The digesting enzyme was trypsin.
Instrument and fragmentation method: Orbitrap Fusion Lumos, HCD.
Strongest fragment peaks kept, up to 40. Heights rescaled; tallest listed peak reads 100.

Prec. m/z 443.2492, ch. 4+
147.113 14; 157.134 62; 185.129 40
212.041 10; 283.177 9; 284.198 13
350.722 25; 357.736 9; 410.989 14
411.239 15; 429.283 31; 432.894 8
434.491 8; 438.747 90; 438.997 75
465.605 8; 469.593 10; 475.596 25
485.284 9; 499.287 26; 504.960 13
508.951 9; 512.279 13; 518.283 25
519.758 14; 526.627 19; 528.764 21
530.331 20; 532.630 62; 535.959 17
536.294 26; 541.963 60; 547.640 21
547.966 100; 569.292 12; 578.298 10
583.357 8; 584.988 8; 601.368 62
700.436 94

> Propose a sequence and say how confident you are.
EQTRNARAEVLRQAK (prob. 99%)

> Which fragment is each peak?
147.113 y1 | 357.736 y6++ | 504.960 y13+++ | 410.989 y14++++ | 528.764 b9++ | 578.298 b10++ | 475.596 b12+++ | 518.283 b13+++ | 541.963 b14+++ | 485.284 y4-NH3 | 519.758 b9-H2O++ | 569.292 b10-H2O++ | 438.747 precursor-H2O++++ | 438.997 precursor-NH3++++ | 411.239 y14++++ 13C
Likely also present: ALVATPGKK, 2+, precursor 442.78. Ions: 185.129 b2 | 284.198 b3 | 429.283 y4 | 530.331 y5 | 601.368 y6 | 700.436 y7